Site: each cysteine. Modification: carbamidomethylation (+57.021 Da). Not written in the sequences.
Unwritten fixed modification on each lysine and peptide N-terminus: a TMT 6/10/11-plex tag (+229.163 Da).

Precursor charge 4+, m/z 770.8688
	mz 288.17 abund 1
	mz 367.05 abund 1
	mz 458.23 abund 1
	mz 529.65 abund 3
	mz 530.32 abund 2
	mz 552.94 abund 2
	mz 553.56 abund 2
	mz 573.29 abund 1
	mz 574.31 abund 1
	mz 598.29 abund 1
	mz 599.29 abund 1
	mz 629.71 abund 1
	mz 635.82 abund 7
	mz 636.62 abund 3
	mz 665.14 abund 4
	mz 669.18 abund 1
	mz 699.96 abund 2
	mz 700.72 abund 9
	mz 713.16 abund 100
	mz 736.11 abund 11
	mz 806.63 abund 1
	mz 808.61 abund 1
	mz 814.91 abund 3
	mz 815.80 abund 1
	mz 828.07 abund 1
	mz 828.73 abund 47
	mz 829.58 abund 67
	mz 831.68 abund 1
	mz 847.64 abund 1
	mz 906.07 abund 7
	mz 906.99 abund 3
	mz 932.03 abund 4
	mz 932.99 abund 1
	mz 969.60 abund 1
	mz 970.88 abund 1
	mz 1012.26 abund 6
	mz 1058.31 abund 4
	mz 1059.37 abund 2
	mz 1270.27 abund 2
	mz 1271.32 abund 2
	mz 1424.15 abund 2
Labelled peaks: 1058.31 y9 | 529.65 y9^2 | 635.82 y11^2 +PD | 713.16 y13^2 +PG | 665.14 b10^2 | 700.72 b11^2 +A | 736.11 b12^2 +A | 828.73 b14^2 +GE | 906.07 b16^2 +PG | 1012.26 b18^2 +PD | 1059.37 y9 isotope
Match: FVDEHEEAAAAAGEPGPDPCEVDGLLR - good, 90%
PTMs: only the fixed ones | Elemental formula: C129[13C]4H203N34[15N]O47S | Mass error: +2.1 ppm | Backbone bonds with an ion: 6 of 26 | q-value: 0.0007 | Protein: Actin-related protein 2/3 complex subunit 5-like protein (Arpc5l, Q9D898) | Position in protein: 23-49 | Organism: Mus musculus | Order taken from the database: F1-A10, G13-E14, P15-G16, P17-D18, P19-R27

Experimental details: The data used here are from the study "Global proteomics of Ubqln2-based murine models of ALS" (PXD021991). The study's record names Homo sapiens and Mus musculus. The protease used was trypsin. Fragmentation was carried out by CID. MS2 resolution: low (0.5 m/z tolerance).